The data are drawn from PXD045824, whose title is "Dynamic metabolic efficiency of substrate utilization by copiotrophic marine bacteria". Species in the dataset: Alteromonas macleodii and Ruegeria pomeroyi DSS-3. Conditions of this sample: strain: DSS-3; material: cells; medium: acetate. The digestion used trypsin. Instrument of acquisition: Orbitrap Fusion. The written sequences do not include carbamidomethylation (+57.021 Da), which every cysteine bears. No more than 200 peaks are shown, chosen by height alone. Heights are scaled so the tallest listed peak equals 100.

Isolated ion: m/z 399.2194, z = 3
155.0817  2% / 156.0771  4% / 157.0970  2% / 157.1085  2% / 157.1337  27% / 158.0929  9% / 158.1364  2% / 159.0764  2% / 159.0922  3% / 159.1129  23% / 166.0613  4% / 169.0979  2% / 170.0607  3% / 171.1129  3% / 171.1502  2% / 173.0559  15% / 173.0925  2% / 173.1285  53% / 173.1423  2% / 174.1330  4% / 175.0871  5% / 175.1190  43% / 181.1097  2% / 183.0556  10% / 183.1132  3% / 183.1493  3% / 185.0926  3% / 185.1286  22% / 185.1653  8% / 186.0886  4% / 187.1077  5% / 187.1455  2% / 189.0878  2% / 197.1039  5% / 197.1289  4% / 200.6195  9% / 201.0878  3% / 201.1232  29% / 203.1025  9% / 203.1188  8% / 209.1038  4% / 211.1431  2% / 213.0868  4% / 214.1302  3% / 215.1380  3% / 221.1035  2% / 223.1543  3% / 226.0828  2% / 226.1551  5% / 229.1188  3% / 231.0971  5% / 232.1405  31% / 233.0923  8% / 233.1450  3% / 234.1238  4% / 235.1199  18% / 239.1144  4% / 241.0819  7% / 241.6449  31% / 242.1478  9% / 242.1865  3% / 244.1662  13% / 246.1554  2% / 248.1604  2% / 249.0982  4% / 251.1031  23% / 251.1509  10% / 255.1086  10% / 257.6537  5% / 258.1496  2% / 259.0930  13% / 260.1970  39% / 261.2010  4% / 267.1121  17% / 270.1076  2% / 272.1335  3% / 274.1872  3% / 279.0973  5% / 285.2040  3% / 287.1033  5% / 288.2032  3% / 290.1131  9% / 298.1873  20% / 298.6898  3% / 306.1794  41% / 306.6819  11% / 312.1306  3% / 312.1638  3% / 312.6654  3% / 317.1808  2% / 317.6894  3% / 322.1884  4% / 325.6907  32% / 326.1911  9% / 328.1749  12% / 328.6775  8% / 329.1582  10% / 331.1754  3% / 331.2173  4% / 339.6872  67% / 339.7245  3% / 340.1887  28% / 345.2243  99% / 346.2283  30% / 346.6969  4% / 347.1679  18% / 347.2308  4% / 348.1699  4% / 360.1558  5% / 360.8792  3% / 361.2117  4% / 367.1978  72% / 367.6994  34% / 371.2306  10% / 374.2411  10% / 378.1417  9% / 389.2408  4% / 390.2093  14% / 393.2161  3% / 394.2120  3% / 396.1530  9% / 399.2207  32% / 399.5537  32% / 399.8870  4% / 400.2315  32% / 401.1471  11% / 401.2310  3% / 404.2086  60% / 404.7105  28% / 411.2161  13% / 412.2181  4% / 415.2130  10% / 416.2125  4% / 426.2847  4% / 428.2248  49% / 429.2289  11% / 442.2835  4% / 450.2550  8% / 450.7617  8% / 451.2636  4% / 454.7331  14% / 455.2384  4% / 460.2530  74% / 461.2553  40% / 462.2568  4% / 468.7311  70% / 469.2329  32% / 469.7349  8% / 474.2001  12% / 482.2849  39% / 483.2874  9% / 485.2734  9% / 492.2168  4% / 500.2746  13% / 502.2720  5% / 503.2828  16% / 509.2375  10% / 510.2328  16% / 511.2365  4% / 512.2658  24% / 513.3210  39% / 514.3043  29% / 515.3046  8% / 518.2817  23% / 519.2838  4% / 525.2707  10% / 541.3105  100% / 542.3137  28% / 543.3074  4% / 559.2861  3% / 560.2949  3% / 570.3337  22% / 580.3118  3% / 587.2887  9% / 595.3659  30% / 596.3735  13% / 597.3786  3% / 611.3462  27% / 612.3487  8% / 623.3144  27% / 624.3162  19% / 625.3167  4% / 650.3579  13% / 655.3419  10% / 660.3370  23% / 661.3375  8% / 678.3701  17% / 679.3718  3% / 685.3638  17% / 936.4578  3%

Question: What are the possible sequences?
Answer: DRGVLHEELK - firm, 99%

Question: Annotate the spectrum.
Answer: y2 260.1970, y3 389.2408, y4 518.2817, y5 655.3419, y5^2+ 328.1749, y9^3+ 360.8792, b2 272.1335, b3 329.1582, b4 428.2248, b5 541.3105, b6 678.3701, b6^2+ 339.6872, b7^2+ 404.2086, b8 936.4578, b8^2+ 468.7311, b9^2+ 525.2707, y2-H2O 242.1865, y3-H2O 371.2306, y4-H2O 500.2746, b2-NH3 255.1086, b3-NH3 312.1306, b3-H2O^2+ 156.0771, b6-NH3^2+ 331.1754, a4 400.2315, parent-H2O^3+ 393.2161, parent^3+ 399.2207, int. HEE-H2O 378.1417, int. HEE 396.1530, int. RGVL 426.2847, int. LHEE 509.2375, y2 isotope 261.2010, y5^2+ isotope 328.6775, b6^2+ isotope 340.1887, y9^3+ isotope 361.2117, parent^3+ isotope 399.5537, parent^3+ 2nd isotope 399.8870, a4 isotope 401.2310, b7^2+ isotope 404.7105, b4 isotope 429.2289, b8^2+ isotope 469.2329, b8^2+ 2nd isotope 469.7349, y4 isotope 519.2838, b5 isotope 542.3137, b6 isotope 679.3718